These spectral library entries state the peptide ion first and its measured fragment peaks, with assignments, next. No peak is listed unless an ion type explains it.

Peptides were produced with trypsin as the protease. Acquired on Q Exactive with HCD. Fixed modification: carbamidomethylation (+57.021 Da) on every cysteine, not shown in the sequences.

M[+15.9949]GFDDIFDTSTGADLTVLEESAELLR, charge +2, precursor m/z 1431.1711
(205.064, 36) [b2]
(205.096, 6) [int GF]
(263.101, 5) [int FD]
(324.137, 12) [a3]
(352.132, 59) [b3]
(378.128, 8) [int FDD]
(384.260, 7) [y3-17]
(401.286, 10) [y3]
(403.161, 14) [b4-64]
(435.149, 9) [int GFDD]
(467.160, 53) [b4]
(518.187, 29) [b5-64]
(530.328, 13) [y4]
(564.175, 28) [b5-18]
(582.185, 90) [b5]
(601.366, 28) [y5]
(631.270, 32) [b6-64]
(667.273, 36) [a6]
(677.259, 13) [b6-18]
(688.397, 44) [y6]
(695.272, 34) [b6]
(817.438, 38) [y7]
(842.332, 9) [b7]
(946.481, 66) [y8]
(1059.569, 71) [y9]
(1158.634, 40) [y10]
(1159.638, 44) [y10 13C]
(1259.681, 30) [y11]
(1372.763, 50) [y12]
(1373.771, 71) [y12 13C]
(1487.786, 33) [y13]
(1488.794, 55) [y13 13C]
(1558.823, 10) [y14]
(1615.857, 58) [y15]
(1616.859, 94) [y15 13C]
(1716.894, 35) [y16]
(1717.898, 70) [y16 13C]
(1803.934, 44) [y17]
(1804.937, 94) [y17 13C]
(1904.978, 34) [y18]
(2001.983, 11) [y19-18]
(2020.001, 41) [y19]
(2167.080, 57) [y20]
(2168.066, 100) [y20 13C]
P(correct): 99%

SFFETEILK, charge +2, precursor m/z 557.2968
(84.045, 2) [imm E-18]
(84.081, 5) [imm K-17]
(86.097, 30) [imm L/I]
(102.055, 3) [imm E]
(120.081, 57) [imm F]
(129.102, 9) [y1-18]
(130.086, 5) [y1-17]
(147.113, 8) [y1]
(207.113, 100) [a2]
(213.087, 2) [int ET-18]
(215.139, 1) [int EI-28]
(231.097, 5) [int ET]
(235.107, 15) [b2]
(242.186, 1) [y2-18]
(243.134, 1) [int EI]
(249.123, 5) [int FE-28]
(260.197, 7) [y2]
(277.118, 7) [int FE]
(342.129, 2) [int ETE-18]
(344.181, 4) [int TEI]
(360.137, 3) [int ETE]
(373.280, 4) [y3]
(378.165, 2) [int FET]
(473.223, 2) [int ETEI]
(502.323, 2) [y4]
(507.208, 6) [int FETE]
(603.371, 9) [y5]
(714.402, 2) [y6-18]
(732.413, 9) [y6]
(879.481, 19) [y7]
P(correct): 99%

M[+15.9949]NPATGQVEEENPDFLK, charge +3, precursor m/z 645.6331
(141.102, 5) [int PA-28]
(147.113, 29) [y1]
(169.097, 8) [int PA]
(186.087, 18) [int GQ]
(198.088, 8) [b2-64]
(201.123, 15) [int VE-28]
(212.103, 11) [int NP]
(213.087, 42) [int PD]
(226.082, 10) [int EN-18]
(229.118, 23) [int VE]
(231.097, 11) [int EE-28]
(235.108, 6) [int DF-28]
(241.082, 32) [int EE-18]
(244.093, 10) [int EN]
(245.059, 6) [b2-17]
(252.134, 5) [int PAT-18]
(259.092, 25) [int EE]
(260.197, 22) [y2]
(262.086, 46) [b2]
(263.103, 6) [int DF]
(270.145, 15) [int PAT]
(287.135, 11) [int TGQ]
(310.176, 12) [y5(2+)]
(327.130, 6) [int NPD]
(327.166, 6) [int PATG]
(342.112, 7) [b3-17]
(355.125, 10) [int EEN-18]
(359.138, 13) [b3]
(360.155, 34) [int PDF]
(366.177, 6) [b4-64]
(373.137, 5) [int EEN]
(402.180, 11) [a4]
(407.265, 30) [y3]
(413.148, 8) [b4-17]
(430.175, 32) [b4]
(455.225, 35) [int PATGQ]
(473.239, 11) [int PDFL]
(474.201, 6) [int NPDF]
(513.213, 17) [b5-18]
(514.193, 8) [b5-17]
(522.293, 10) [y4]
(531.223, 29) [b5]
(554.293, 8) [int PATGQV]
(570.231, 12) [b6-18]
(571.213, 5) [b6-17]
(588.243, 12) [b6]
(601.334, 6) [y5-18]
(619.345, 100) [y5]
(652.303, 7) [b7-64]
(698.292, 14) [b7-18]
(699.276, 18) [b7-17]
(716.303, 64) [b7]
(733.388, 36) [y6]
(798.350, 7) [b8-17]
(815.371, 17) [b8]
(844.420, 8) [y7-18]
(862.430, 32) [y7]
(944.414, 5) [b9]
(973.462, 10) [y8-18]
(991.472, 51) [y8]
(1102.507, 16) [y9-18]
(1120.516, 46) [y9]
(1219.583, 10) [y10]
P(correct): 99%